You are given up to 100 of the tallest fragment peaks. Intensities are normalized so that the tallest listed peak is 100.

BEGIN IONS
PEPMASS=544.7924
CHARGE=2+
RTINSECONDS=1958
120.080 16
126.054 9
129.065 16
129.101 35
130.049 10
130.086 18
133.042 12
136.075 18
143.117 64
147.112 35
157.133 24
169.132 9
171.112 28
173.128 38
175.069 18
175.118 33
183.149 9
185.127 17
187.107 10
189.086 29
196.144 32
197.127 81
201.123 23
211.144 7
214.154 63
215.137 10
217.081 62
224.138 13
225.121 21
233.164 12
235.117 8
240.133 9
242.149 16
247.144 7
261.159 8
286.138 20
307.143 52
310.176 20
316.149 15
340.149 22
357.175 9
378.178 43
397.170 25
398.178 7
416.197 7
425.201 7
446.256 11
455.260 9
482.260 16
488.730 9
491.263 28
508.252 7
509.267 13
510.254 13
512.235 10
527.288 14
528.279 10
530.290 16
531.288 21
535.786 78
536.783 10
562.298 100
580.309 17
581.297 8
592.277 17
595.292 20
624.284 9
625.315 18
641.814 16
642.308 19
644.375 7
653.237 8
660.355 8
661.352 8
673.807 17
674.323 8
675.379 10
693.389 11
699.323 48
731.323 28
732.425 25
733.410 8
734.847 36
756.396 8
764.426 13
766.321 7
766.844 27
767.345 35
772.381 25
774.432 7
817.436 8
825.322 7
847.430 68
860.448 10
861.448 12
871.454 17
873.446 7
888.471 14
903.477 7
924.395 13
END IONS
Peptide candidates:
1. QIDGIALAC[Carbamidomethyl]K (confidence 0.99)
Bonds covered: 8 of 9
Source protein: N-acetyltransferase domain-containing protein (anat-1, G5EDH7)
Location: 133-142
Species: Caenorhabditis elegans
Precursor neutral mass: 1087.570 Da
Fragment annotation:
562.298,y(5)
535.786,precursor-H2O++
847.430,y(8)
214.154,a(2)
307.143,y(2)
378.178,y(3)
129.101,y(1)-H2O
147.112,y(1)
491.263,y(4)
397.170,b(4)-NH3
340.149,b(3)-NH3
225.121,b(2)-NH3
286.138,int. IDG
130.086,y(1)-NH3
580.309,b(6)-H2O
242.149,b(2)
510.254,b(5)-NH3
509.267,b(5)-H2O
764.426,b(8)-H2O
224.138,b(2)-H2O
133.042,imm. C(cam)
693.389,b(7)-H2O
675.379,y(6)
357.175,b(3)
416.197,int. ALAC[Carbamidomethyl]

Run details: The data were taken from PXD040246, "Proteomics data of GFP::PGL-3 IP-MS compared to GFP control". Sample origin: Caenorhabditis elegans. Conditions of this sample: material: embryos; treatment: heat stress (26 °C); extract: GFP-Trap immunoprecipitation. The protein sample was treated with trypsin for digestion. MS2 spectra: HCD, acquired on Orbitrap Exploris 480.